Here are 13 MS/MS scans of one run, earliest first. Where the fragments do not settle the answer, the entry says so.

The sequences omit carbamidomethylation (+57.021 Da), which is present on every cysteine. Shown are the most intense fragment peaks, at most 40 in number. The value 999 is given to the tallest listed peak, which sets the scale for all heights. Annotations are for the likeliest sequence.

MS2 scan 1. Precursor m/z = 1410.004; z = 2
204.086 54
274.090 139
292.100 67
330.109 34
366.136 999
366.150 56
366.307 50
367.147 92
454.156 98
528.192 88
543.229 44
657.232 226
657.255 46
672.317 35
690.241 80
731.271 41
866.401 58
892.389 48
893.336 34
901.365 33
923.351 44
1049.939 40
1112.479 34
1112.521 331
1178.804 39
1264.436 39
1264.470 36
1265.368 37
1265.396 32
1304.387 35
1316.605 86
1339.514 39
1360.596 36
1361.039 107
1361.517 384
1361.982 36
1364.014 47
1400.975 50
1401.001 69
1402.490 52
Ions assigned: {"precursor-H3PO4++": 1361.04, "precursor-H2O++": 1401.00, "y7+": 866.40, "b22-H2O++": 1264.44, "y5+": 672.32}
Interpretation: AFGESSTES(ph)DEEEEEGCGHTHCVR
Conf.: outside chance, 20%
Other possibilities: AFGESS(ph)TESDEEEEEGCGHTHCVR - outside chance, 15%; AFGES(ph)STESDEEEEEGCGHTHCVR - outside chance, 15%; AFGESST(ph)ESDEEEEEGCGHTHCVR - outside chance, 5%

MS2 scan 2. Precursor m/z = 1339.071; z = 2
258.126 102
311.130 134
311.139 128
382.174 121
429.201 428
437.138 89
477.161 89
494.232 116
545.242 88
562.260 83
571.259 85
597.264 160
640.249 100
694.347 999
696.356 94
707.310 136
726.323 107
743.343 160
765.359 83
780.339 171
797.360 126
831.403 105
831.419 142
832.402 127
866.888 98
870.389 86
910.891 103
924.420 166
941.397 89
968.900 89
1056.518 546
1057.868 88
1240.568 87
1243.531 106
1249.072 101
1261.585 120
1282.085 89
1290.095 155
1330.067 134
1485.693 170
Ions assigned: {"y7+": 694.35, "y10+": 1056.52, "y4+": 429.20, "y14+": 1485.69, "b8+": 924.42, "y14++": 743.34, "precursor-H3PO4++": 1290.10, "b6-H2O+": 707.31, "precursor-H2O++": 1330.07, "b3-NH3+": 311.14, "b4-NH3+": 382.17, "y12-NH3+": 1243.53, "y8+": 831.40, "y17++": 941.40, "b5-NH3+": 545.24, "b5+": 562.26}
Interpretation: QQAAYYAQTS(ph)PQGM(ox)PQHPPAPQGQ
Conf.: favoured, 75%
Other possibilities: QQAAYYAQT(ph)SPQGM(ox)PQHPPAPQGQ - outside chance, 15%
Protein: Far upstream element-binding protein 1 (FUBP1, Q96AE4)
Protein positions: 621-644

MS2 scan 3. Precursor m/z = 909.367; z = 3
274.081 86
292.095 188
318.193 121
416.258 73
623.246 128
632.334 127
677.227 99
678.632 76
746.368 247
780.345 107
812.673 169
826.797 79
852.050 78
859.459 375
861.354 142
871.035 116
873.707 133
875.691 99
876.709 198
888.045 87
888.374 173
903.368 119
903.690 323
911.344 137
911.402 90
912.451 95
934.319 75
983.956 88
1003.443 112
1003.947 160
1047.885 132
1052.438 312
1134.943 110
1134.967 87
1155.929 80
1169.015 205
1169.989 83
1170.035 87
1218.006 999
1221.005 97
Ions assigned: {"y22++": 1218.01, "y8+": 859.46, "precursor-NH3+++": 903.69, "y19++": 1052.44, "y7+": 746.37, "y22-H3PO4++": 1169.02, "precursor-H3PO4+++": 876.71, "b3+": 292.10, "y19-H3PO4++ M+1": 1003.95, "y23+++": 861.35, "b19++": 1047.89, "b6+": 623.25, "y6+": 632.33, "precursor-H2O+++": 903.37, "y19-H3PO4++": 1003.44, "b3-H2O+": 274.08, "b21++": 1155.93, "b17++": 934.32, "y4+": 416.26}
Interpretation: GSM(ox)PAYSGNNMDKS(ph)DSELNSEVAAR
Conf.: uncertain, 50%
Other possibilities: GSM(ox)PAYSGNNMDKSDS(ph)ELNSEVAAR - outside chance, 30%; GSM(ox)PAYS(ph)GNNMDKSDSELNSEVAAR - outside chance, 10%
Protein: Plasma membrane ascorbate-dependent reductase CYBRD1 (CYBRD1, Q53TN4)
Protein positions: 247-271

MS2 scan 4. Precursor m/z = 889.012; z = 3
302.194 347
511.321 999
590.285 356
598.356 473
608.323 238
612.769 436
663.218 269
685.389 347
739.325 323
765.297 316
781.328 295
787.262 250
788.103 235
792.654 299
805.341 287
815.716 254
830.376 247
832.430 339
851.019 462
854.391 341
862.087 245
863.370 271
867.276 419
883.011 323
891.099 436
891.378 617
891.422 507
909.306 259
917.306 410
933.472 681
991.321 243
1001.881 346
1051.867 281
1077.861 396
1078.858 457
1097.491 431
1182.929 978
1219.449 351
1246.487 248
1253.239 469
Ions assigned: {"y5+": 511.32, "b20++": 1182.93, "y9+": 933.47, "y6+": 598.36, "b15++": 917.31, "b18++": 1077.86, "y7+": 685.39, "y17++": 1001.88, "y8+": 832.43, "precursor-H2O+++": 883.01, "b11++": 663.22}
Interpretation: LDSSEMDHS(ph)ENEDYTM(ox)SSPLPGK
Conf.: uncertain, 40%
Other possibilities: LDSS(ph)EMDHSENEDYTM(ox)SSPLPGK - outside chance, 20%; LDS(ph)SEMDHSENEDYTM(ox)SSPLPGK - outside chance, 15%; LDSSEMDHSENEDY(ph)TM(ox)SSPLPGK - outside chance, 10%
Protein: Sister chromatid cohesion protein PDS5 homolog B (PDS5B, Q9NTI5)
Protein positions: 1174-1196

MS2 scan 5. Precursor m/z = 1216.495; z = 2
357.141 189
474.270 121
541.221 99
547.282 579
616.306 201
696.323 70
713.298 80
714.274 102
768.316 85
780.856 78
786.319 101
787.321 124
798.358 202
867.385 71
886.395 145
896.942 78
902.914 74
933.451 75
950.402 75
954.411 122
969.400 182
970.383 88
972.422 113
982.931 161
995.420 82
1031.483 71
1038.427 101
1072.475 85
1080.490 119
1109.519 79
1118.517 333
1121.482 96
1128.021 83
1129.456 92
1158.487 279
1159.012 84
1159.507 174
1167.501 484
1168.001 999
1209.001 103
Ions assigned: {"precursor-H3PO4++ M+1": 1168.00, "y5+": 547.28, "precursor-H3PO4++": 1167.50, "y6-H3PO4+": 616.31, "internal SPGD": 357.14, "y9+": 969.40, "b11-H2O+": 954.41, "y22-H3PO4++": 1080.49, "b11+": 972.42, "y6+": 714.27, "b9+": 786.32, "y10-H3PO4+": 1038.43, "internal PGDSPS": 541.22, "y22++": 1129.46, "b9-H2O+": 768.32, "b10-H2O+": 867.39}
Interpretation: SSPGDSPSAVSPNLS(ph)PSAS(ph)PTSSR
Conf.: probable, 85%
Formula: C92H152N28O45P2
Protein: Inositol 1,4,5-triphosphate receptor associated 1 (IRAG1, Q9Y6F6)
Protein positions: 175-198

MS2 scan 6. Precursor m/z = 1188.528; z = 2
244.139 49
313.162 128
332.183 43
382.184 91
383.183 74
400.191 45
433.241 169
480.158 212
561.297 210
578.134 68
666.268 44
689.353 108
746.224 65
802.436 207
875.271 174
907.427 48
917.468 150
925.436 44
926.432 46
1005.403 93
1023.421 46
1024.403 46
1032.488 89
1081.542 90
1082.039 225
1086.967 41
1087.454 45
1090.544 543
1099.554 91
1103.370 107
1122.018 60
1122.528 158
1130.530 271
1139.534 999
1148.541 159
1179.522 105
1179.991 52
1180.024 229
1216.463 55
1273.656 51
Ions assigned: {"precursor-H3PO4++": 1139.53, "precursor-NH3++": 1180.02, "b4-H3PO4+": 480.16, "y5+": 561.30, "y7+": 802.44, "b7+": 875.27, "y4+": 433.24, "y8+": 917.47, "b3-H3PO4+": 313.16, "y6+": 689.35, "b9+": 1103.37, "precursor-H2O++": 1179.52, "b9-H3PO4+": 1005.40, "y9+": 1032.49, "b4+": 578.13, "b6+": 746.22, "b10+": 1216.46, "y11+": 1273.66, "b2+": 244.14, "b18++": 1086.97}
Interpretation: RSS(ph)S(ph)PAELDLKDDLQQTQGK
Conf.: favoured, 80%
Other possibilities: RS(ph)SS(ph)PAELDLKDDLQQTQGK - outside chance, 20%
Protein: Ral GTPase-activating protein subunit alpha-2 (RALGAPA2, Q2PPJ7)
Protein positions: 818-837

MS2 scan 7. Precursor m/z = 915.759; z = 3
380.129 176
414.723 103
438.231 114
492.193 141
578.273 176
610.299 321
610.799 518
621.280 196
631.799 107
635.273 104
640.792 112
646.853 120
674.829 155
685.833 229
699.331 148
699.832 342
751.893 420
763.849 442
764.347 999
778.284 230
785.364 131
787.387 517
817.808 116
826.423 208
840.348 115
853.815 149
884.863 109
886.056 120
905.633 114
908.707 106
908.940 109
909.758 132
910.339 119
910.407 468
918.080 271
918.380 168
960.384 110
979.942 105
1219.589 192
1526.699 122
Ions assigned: {"y15++": 751.89, "y8+": 826.42, "b3+": 380.13}
Interpretation: T(ph)PTPST(ph)PGDTQPNTPAPVPPAEDGIK
Conf.: outside chance, 15%
Other possibilities: TPT(ph)PST(ph)PGDTQPNTPAPVPPAEDGIK - outside chance, 10%; T(ph)PTPS(ph)TPGDTQPNTPAPVPPAEDGIK - outside chance, 10%; T(ph)PT(ph)PSTPGDTQPNTPAPVPPAEDGIK - outside chance, 5%

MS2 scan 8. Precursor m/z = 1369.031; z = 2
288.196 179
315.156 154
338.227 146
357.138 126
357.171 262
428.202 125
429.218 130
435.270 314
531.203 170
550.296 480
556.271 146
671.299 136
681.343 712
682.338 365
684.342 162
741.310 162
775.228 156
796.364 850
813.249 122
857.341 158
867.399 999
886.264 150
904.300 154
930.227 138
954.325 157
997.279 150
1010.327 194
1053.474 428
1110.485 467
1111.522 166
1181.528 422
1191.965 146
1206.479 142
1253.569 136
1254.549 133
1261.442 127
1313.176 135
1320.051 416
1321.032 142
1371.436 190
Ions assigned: {"y7+": 867.40, "y6+": 796.36, "y5+": 681.34, "y4+": 550.30, "y10+": 1110.49, "y9+": 1053.47, "y11+": 1181.53, "precursor-H3PO4++": 1320.05, "y3+": 435.27, "b3+": 357.17, "b7-NH3+": 741.31, "b5+": 556.27, "y24-H3PO4++": 1206.48, "b6+": 671.30}
Interpretation: VQEAQDSDSDS(ph)EGGAAGGEADMDFLR
Conf.: uncertain, 45%
Other possibilities: VQEAQDSDS(ph)DSEGGAAGGEADMDFLR - outside chance, 30%; VQEAQDS(ph)DSDSEGGAAGGEADMDFLR - outside chance, 20%
Protein: NAD-dependent protein deacetylase sirtuin-2 (SIRT2, Q8IXJ6)
Protein positions: 17-42

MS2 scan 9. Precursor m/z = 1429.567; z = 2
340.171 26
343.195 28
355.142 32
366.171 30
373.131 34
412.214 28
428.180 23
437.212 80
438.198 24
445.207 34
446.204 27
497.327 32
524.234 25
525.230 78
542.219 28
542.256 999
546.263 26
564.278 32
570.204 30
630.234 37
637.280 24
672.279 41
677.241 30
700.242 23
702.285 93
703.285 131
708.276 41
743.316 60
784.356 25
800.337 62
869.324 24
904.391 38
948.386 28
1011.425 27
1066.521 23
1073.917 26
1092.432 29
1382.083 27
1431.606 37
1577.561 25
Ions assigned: {"y6+": 542.26, "y7+": 702.29, "internal PPGNA": 437.21, "b6-H2O+": 525.23, "b9+": 800.34, "b8+": 743.32, "b7+": 672.28, "b4+": 373.13, "y5+": 445.21, "internal CPP": 355.14, "internal PNTV": 412.21, "y5-NH3+": 428.18}
Interpretation: DGAELGEAGGST(ph)PNTVTMEMQCPPGNAS
Conf.: uncertain, 40%
Other possibilities: DGAELGEAGGS(ph)TPNTVTMEMQCPPGNAS - outside chance, 15%; DGAELGEAGGSTPNTVT(ph)MEMQCPPGNAS - outside chance, 15%; DGAELGEAGGSTPNT(ph)VTMEMQCPPGNAS - outside chance, 15%
Protein: Mas-related G-protein coupled receptor member F (MRGPRF, Q96AM1)
Protein positions: 316-343

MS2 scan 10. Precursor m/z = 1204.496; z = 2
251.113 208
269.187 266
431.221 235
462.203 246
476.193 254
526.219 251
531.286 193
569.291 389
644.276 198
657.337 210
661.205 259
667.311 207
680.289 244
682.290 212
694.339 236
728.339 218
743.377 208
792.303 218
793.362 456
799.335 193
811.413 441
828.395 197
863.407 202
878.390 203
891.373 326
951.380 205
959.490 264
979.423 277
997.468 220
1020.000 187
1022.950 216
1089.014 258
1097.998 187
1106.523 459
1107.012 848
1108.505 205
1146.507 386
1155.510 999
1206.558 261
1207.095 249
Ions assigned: none
Interpretation: unidentified

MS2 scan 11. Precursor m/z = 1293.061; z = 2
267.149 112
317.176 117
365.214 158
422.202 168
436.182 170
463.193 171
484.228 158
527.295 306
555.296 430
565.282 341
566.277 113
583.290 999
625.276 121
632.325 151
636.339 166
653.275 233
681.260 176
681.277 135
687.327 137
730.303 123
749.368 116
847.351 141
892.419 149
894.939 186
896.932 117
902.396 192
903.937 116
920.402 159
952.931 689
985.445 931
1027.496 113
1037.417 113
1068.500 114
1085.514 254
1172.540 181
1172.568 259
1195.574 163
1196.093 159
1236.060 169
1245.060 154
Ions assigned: {"b6-H3PO4+": 583.29, "y9+": 985.45, "y18++": 952.93, "y5+": 527.30, "y21-H3PO4++": 1085.51, "a6+": 653.28, "b6+": 681.26, "internal VS(ph)PV": 463.19, "b5-H3PO4+": 484.23, "b8-H2O+": 847.35, "y6+": 687.33, "y18-H3PO4++": 903.94}
Interpretation: SMVS(ph)PVPSPTGTIS(ph)VPNSCPASPR
Conf.: outside chance, 30%
Other possibilities: SMVS(ph)PVPS(ph)PTGTISVPNSCPASPR - outside chance, 20%; S(ph)MVSPVPS(ph)PTGTISVPNSCPASPR - outside chance, 15%; S(ph)MVSPVPSPTGTIS(ph)VPNSCPASPR - outside chance, 15%

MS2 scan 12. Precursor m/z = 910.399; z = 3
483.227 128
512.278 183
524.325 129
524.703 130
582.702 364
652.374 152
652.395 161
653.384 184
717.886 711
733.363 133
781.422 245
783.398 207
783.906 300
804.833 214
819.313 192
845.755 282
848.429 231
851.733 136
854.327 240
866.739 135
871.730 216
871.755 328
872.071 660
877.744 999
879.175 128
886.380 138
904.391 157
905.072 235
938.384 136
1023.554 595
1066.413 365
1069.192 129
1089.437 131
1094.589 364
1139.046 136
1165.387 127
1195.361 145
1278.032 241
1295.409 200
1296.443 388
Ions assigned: {"precursor-H3PO4+++": 877.74, "y14++": 717.89, "y9+": 1023.55, "b9-H3PO4+": 1066.41, "b9++": 582.70, "y10+": 1094.59, "y15++ M+1": 783.91, "y7+": 781.42, "b23++": 1278.03, "b15-H3PO4++": 804.83, "y15++": 783.40, "b10+": 1295.41, "y9++": 512.28, "y6+": 652.40, "precursor-H2O+++": 904.39, "y4+": 524.33, "b4-H3PO4+": 483.23}
Interpretation: RQES(ph)SS(ph)SLEMPSGVALEEGAHVLR
Conf.: outside chance, 20%
Other possibilities: RQES(ph)S(ph)SSLEMPSGVALEEGAHVLR - outside chance, 20%; RQES(ph)SSS(ph)LEMPSGVALEEGAHVLR - outside chance, 20%; RQESSS(ph)S(ph)LEMPSGVALEEGAHVLR - outside chance, 10%

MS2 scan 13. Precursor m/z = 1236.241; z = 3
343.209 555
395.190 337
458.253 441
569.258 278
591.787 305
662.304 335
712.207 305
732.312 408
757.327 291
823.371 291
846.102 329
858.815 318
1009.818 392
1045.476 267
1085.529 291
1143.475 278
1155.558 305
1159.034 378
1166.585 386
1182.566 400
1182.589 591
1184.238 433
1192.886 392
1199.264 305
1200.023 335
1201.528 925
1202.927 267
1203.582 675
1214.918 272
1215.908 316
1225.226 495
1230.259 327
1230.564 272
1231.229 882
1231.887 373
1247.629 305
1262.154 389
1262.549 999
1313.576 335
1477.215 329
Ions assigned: {"b10+": 1201.53, "precursor-H3PO4+++": 1203.58, "y12+": 1182.59, "y3+": 343.21, "y12++": 591.79, "y11+": 1085.53, "precursor-NH3+++": 1230.56}
Interpretation: HNLFEDNM(ox)ALPS(ph)ESVSSLTDLKPPTGSNQASPAR
Conf.: outside chance, 20%
Other possibilities: HNLFEDNM(ox)ALPSES(ph)VSSLTDLKPPTGSNQASPAR - outside chance, 15%; HNLFEDNM(ox)ALPSESVS(ph)SLTDLKPPTGSNQASPAR - outside chance, 10%; HNLFEDNM(ox)ALPSESVSS(ph)LTDLKPPTGSNQASPAR - outside chance, 10%

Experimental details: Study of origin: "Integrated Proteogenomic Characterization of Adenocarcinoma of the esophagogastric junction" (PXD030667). The sample derives from Homo sapiens. Digestion enzyme: trypsin. The mass spectrometer used for acquisition was autoflex.